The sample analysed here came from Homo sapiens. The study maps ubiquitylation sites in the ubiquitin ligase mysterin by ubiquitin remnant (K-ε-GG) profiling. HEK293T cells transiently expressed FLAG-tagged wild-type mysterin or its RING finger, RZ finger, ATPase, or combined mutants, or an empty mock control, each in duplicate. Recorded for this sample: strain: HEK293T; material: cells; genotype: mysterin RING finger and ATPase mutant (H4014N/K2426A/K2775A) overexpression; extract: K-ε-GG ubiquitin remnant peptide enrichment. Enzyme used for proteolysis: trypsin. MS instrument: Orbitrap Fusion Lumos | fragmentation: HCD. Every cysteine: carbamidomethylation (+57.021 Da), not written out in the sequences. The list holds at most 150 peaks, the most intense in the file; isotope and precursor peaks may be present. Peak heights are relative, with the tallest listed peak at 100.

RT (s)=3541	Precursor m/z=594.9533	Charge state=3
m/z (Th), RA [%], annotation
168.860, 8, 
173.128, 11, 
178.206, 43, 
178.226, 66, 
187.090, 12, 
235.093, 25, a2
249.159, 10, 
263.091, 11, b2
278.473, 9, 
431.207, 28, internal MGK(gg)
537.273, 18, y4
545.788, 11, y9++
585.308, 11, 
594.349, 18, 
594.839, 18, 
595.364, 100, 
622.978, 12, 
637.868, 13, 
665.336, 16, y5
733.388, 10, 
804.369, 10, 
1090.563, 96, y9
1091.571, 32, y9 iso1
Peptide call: MMMGK(gg)PSQLQSQFR
Confidence: fairly confident
Matched intensity: 40%; Bond coverage: 4 of 13